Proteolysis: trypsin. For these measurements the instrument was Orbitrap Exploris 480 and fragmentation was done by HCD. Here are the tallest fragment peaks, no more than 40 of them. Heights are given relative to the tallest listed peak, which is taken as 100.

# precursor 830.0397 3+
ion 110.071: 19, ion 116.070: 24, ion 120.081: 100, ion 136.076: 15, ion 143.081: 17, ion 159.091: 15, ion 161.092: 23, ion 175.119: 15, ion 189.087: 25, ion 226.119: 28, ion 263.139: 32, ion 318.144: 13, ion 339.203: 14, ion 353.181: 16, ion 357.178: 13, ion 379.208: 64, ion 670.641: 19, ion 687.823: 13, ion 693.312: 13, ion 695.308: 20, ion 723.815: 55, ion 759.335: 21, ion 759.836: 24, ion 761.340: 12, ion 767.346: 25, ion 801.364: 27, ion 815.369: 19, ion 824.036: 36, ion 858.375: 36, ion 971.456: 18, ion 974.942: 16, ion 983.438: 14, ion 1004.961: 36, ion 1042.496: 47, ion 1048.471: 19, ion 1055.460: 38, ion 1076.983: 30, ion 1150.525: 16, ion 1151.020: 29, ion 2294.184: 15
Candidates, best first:
* STFGSPFNLLTQDAIYSNDFGR, carrying a calcium ion in place of two protons (+37.947 Da) at an undetermined site	40%
Labelled peaks: {"imm(F)": 120.08, "y(3)": 379.21, "y(9)": 1042.50, "y(17)^2+": 1004.96, "prec-18^3+": 824.04, "y(7)": 858.38, "y(19)^2+": 1076.98, "y(20)^2+ 13C": 1151.02, "y(20)^3+": 767.35, "b(2)": 189.09, "a(2)": 161.09, "y(6)": 695.31, "y(18)^2+": 1048.47, "y(8)": 971.46, "y(20)^2+": 1150.53, "y(1)": 175.12, "imm(Y)": 136.08, "b(3)-18": 318.14}